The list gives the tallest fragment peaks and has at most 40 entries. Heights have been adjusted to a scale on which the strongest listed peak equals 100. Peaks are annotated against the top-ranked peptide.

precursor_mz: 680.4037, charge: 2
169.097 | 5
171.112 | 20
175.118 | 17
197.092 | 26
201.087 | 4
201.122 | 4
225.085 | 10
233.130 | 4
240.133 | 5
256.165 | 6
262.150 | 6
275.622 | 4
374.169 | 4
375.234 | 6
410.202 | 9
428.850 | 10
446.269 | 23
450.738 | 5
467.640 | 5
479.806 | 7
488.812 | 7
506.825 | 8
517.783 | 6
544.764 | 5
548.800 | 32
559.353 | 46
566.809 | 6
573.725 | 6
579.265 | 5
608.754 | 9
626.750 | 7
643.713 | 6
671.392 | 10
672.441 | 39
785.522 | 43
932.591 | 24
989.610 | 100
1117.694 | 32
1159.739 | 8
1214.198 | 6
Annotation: y1 = 175.118, internal-SL = 201.122, b2-H2O = 225.085, y3 = 375.234, b4-H2O = 410.202, y4 = 446.269, y5 = 559.353, parent-H2O^2 = 671.392, y6 = 672.441, y7 = 785.522, y8 = 932.591, y9 = 989.610, y10 = 1117.694
Call: [Acetyl]-AEKGFLLLASLR (prob. 99%)
Chemical formula: C63H106N16O17
Precursor mass error: +0.5 ppm
Bond coverage: 9 of 11
Neutral mass: 1358.793 Da

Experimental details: Derived from Homo sapiens. The sample: material: monocyte culture supernatant (secretome); method: SDS-PAGE in-gel digest, nanoLC-MS/MS Q Exactive HCD, label-free. The peptides come from proteins digested with trypsin. The data were collected using HCD fragmentation.